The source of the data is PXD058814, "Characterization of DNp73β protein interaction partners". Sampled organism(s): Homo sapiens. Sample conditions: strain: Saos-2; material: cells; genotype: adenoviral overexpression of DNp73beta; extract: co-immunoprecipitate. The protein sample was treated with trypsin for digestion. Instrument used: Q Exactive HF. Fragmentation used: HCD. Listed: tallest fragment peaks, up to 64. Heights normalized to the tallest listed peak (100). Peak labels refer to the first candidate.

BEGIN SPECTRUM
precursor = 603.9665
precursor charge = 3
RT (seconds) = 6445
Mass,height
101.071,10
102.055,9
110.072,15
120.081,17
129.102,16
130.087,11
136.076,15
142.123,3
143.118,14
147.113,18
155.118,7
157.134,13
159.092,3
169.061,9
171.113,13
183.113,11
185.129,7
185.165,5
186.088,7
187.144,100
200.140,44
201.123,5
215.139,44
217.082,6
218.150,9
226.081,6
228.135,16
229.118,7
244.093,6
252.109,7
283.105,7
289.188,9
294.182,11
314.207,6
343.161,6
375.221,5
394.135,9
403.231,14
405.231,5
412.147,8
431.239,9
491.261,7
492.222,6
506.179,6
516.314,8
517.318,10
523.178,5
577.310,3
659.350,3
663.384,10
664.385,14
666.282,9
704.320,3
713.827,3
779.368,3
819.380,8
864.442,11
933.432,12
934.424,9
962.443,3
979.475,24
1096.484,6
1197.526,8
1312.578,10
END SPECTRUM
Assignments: y1 +K = 147.11, y2 +F = 294.18, y3 +H = 431.24, y5 +DL = 659.35, y6 +C(cam) = 819.38, y7 +N = 933.43, y8 +Y = 1096.48, y9 +T = 1197.53, b2 +TL = 215.14, b3 +V = 314.21, y1-H2O = 129.10, y1-NH3 = 130.09, y11-H2O++ = 704.32, a2 = 187.14, int VA-CO = 143.12, int AI-CO = 157.13, int VA = 171.11, int AI = 185.13, int ID-CO = 201.12, int DT = 217.08, int ID = 229.12, imm. H = 110.07, imm. F = 120.08, imm. Y = 136.08
Leading candidate: TLVAIDTYNC(cam)DLHFK (0.99)
Modifications: carbamidomethylation on C10 | Elemental formula: C81H124N20O25S | Precursor error: +0.5 ppm | Bonds covered: 10 of 14 | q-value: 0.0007 | Protein match: Heterogeneous nuclear ribonucleoprotein U-like protein 1 (HNRNPUL1, Q9BUJ2) | Position in protein: 209-223 | Species: Homo sapiens | Observed mass: 1808.878 Da | Cleavage: one end was not made by the enzyme | Order taken from the database: T1-L2, A4-D6, D11-L12